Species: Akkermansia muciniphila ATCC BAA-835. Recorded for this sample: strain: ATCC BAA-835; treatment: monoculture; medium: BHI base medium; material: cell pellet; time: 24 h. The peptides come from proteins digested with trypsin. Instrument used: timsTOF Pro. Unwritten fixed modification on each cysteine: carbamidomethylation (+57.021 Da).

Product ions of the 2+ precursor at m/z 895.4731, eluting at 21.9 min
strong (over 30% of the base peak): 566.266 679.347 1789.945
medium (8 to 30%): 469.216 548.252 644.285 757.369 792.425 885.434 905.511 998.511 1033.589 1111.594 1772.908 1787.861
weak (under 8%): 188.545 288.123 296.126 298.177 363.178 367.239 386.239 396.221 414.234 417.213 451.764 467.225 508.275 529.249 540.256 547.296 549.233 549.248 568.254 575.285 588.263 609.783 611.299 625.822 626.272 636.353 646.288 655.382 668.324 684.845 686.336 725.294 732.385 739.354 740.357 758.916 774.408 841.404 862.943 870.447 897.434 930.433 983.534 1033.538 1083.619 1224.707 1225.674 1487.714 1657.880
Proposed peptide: AGLTADDIQLIIPHQAN (confidence 0.99)
PTMs: none; Explained intensity: 71%; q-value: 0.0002; Taxon: Akkermansia muciniphila; Measured neutral mass: 1788.932 Da; Residues whose order the peaks leave open: A1-A5, H14-A16
Peaks accounted for:
m/z 566.27: y5
m/z 679.35: y6
m/z 1789.95: precursor
m/z 757.37: b8
m/z 998.51: b10
m/z 792.43: y7
m/z 1111.59: b11
m/z 644.29: b7
m/z 885.43: b9
m/z 469.22: y4
m/z 905.51: y8
m/z 1033.59: y9
m/z 396.22: b5-H2O
m/z 549.25: y5-NH3
m/z 1657.88: b16
m/z 626.27: b7-H2O
m/z 739.35: b8-H2O
m/z 363.18: int(PHQ)
m/z 414.23: b5
m/z 386.24: a5